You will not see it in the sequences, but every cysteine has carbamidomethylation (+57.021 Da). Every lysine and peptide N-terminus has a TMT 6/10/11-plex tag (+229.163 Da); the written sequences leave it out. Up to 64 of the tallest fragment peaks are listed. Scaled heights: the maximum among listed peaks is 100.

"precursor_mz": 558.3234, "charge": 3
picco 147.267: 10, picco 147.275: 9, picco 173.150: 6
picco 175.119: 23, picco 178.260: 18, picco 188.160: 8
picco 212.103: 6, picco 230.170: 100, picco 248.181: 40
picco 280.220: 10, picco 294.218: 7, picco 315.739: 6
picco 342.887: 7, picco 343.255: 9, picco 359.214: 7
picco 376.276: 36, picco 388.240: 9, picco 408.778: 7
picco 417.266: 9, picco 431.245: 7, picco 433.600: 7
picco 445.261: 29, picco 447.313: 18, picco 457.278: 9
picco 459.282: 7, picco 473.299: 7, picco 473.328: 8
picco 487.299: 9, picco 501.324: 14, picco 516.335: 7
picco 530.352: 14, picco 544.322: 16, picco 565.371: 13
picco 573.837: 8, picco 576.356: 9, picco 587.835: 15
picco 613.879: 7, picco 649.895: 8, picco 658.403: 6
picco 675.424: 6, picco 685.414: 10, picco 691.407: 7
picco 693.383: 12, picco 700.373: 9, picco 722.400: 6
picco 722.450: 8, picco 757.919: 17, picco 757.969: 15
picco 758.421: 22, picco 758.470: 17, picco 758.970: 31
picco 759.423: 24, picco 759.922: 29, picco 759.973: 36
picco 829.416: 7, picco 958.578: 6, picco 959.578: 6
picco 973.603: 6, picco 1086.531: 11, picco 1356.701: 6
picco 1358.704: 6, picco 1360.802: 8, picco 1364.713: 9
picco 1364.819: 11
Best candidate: KAWENSPNIR
Assignment confidence: 90%
Explained intensity: 24% | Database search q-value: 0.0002 | Protein match: Protein PRRC2C isoform X2 (Prrc2c, A0A9J7JSD1) | Location: 2225-2234 | Precursor neutral mass: 1671.948 Da | Order taken from the database: A2-W3, P7-N8
Explained peaks: 175.119 [y1 +R], 700.373 [y6], 829.416 [y7 +E], 1086.531 [y9 +AW], 294.218 [b1²⁺ +K], 487.299 [b4²⁺ +AWE], 544.322 [b5²⁺ +N], 587.835 [b6²⁺ +S], 693.383 [b8²⁺ +PN], 230.170 [intact tag]

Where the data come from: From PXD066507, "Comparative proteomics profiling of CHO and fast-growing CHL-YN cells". organism=Cricetulus griseus. The sample: tmt channels: CHO-K1-IgG cells, CHL-YN-IgG cells, lung tissue (triplicates); fraction: 12. Enzymatic digestion was performed using trypsin. Fragmentation by HCD; spectra measured on Orbitrap Fusion Lumos.